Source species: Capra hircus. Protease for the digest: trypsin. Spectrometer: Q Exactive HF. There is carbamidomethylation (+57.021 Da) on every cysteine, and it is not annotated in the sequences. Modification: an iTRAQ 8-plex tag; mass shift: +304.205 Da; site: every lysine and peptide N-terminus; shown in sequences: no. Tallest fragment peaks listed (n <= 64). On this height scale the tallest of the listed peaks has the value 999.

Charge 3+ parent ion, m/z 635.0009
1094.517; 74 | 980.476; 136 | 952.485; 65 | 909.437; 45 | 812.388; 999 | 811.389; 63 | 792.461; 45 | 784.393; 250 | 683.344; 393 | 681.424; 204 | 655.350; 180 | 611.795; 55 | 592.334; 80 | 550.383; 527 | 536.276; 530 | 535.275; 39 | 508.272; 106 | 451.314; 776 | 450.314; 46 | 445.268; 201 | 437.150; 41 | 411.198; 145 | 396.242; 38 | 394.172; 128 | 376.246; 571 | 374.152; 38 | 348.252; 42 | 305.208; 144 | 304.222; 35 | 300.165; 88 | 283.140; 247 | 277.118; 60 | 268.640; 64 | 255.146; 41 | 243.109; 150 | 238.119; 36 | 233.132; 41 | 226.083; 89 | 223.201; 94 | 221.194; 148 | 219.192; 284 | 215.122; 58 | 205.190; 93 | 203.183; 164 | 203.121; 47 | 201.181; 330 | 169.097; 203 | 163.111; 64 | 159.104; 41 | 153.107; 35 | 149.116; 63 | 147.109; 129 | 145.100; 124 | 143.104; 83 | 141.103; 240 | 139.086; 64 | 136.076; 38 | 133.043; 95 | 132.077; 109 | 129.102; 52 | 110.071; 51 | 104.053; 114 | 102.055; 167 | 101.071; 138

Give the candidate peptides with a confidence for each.
ACFEPANQMVK
Certainty: secure, 99%
Lower-ranked matches: -

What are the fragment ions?
812.39 b4 | 451.31 y1 | 376.25 b1 | 536.28 b2 | 550.38 y2 | 683.34 b3 | 784.39 a4 | 283.14 int. PAN | 681.42 y3 | 169.10 int. PA | 655.35 a3 | 102.06 Imm-E | 243.11 int. NQ | 411.20 int. PANQ | 305.21 tag ion | 101.07 Imm-Q | 980.48 b6 | 104.05 Imm-M | 133.04 Imm-C(cam) | 1094.52 b7 | 952.49 a6 | 277.12 int. FE | 792.46 y4-17 | 909.44 b5 | 348.25 a1

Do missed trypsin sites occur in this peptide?
Count: 0.

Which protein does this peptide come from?
Tubulin alpha chain-like 3 (LRRC74B, A0A8C2RP17), residues 634 to 644 (other genes whose proteins hold it: 16).

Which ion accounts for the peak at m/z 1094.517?
m/z 1094.517 is assigned as b7, that is, the first 7 residues (ACFEPAN), charge 1+.

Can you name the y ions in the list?
y1, y2 and y3.